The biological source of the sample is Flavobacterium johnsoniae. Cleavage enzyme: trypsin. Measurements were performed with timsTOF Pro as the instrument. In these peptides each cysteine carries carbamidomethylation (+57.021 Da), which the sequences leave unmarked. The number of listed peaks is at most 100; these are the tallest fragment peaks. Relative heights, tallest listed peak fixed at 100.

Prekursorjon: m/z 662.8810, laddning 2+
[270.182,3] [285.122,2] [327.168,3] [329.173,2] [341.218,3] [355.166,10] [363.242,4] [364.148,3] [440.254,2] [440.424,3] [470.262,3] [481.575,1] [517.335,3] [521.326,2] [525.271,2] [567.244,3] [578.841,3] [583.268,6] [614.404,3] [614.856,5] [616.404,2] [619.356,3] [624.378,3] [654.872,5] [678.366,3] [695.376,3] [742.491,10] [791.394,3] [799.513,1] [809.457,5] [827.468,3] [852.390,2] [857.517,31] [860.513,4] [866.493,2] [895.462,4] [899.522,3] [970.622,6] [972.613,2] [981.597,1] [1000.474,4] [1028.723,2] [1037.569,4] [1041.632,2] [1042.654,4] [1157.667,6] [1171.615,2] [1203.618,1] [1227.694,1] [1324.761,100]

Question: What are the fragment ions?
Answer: 327.168 (a4) | 341.218 (int(QVL)) | 355.166 (b4) | 363.242 (y6-NH3²⁺) | 521.326 (y9²⁺) | 578.841 (y10²⁺) | 583.268 (b6) | 614.404 (y5) | 742.491 (y6) | 857.517 (y7) | 970.622 (y8) | 1037.569 (b10) | 1041.632 (y9) | 1227.694 (y11) | 1324.761 (precursor)

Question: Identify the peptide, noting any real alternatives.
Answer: PADAIDKVQVLR [0.99]